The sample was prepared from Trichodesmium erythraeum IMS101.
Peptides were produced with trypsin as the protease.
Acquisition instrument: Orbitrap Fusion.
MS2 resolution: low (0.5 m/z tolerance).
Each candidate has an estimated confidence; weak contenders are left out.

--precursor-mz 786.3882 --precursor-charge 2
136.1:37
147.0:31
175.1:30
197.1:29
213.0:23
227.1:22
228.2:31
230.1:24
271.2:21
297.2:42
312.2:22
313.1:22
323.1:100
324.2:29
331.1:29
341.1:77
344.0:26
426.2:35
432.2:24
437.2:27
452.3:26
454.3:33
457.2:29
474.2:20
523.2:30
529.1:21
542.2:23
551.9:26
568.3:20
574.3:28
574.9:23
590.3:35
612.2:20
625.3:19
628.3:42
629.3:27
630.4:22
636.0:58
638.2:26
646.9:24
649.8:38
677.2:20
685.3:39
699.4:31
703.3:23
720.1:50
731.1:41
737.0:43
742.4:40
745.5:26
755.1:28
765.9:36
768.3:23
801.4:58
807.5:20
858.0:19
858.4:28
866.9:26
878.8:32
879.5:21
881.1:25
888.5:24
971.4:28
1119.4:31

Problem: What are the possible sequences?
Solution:
- [Gln->pyro-Glu]-QTQIFNDNPVDVAK | confident

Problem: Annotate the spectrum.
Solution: 147.0 -> y1, 213.0 -> b2, 323.1 -> b3-H2O, 341.1 -> b3, 426.2 -> a4, 432.2 -> y4, 437.2 -> b4-NH3, 454.3 -> b4, 628.3 -> y6, 731.1 -> y13^2, 742.4 -> y7, 971.4 -> y9

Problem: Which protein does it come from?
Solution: 1-(5-phosphoribosyl)-5-[(5-phosphoribosylamino)methylideneamino] imidazole-4-carboxamide isomerase (hisA, Q10Y87), residues 24 to 37.